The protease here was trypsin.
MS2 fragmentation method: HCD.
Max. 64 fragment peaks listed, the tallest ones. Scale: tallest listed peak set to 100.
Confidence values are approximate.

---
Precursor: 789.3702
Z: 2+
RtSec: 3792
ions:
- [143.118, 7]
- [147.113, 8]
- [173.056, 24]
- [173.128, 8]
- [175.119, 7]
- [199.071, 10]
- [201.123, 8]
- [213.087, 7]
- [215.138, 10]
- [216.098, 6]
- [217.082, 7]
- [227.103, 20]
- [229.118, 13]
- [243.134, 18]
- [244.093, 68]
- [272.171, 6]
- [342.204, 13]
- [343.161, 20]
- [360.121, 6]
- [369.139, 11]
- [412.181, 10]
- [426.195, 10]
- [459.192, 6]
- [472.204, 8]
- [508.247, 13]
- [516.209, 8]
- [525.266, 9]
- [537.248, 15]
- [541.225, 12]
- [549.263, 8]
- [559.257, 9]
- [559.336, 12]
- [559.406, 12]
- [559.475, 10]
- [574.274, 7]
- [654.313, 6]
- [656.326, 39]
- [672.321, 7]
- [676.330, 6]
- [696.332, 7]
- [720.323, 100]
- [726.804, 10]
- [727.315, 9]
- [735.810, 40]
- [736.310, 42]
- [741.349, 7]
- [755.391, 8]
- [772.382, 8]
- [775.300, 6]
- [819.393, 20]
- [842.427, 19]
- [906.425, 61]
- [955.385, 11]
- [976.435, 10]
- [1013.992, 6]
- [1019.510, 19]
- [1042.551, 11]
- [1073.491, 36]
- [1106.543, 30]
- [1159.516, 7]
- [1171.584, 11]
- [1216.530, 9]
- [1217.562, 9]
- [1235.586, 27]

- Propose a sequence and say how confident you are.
  * DGAVESISVPDM[Oxidation]VDK [0.99]

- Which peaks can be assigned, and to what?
  * 147.113 = y1
* 508.247 = y4
* 720.323 = y6
* 819.393 = y7
* 906.425 = y8
* 1019.510 = y9
* 1106.543 = y10
* 1235.586 = y11
* 173.056 = b2
* 244.093 = b3
* 343.161 = b4
* 472.204 = b5
* 672.321 = b7
* 656.326 = y6-CH4SO
* 755.391 = y7-CH4SO
* 842.427 = y8-CH4SO
* 1171.584 = y11-CH4SO
* 1217.562 = y11-H2O
* 541.225 = b6-H2O
* 654.313 = b7-H2O
* 741.349 = b8-H2O
* 216.098 = a3
* 173.128 = SI-CO internal
* 199.071 = ES-H2O internal
* 201.123 = SI internal
* 213.087 = PD internal
* 217.082 = ES internal
* 229.118 = VE internal
* 360.121 = PDM[Oxidation] internal
* 459.192 = VPDM[Oxidation] internal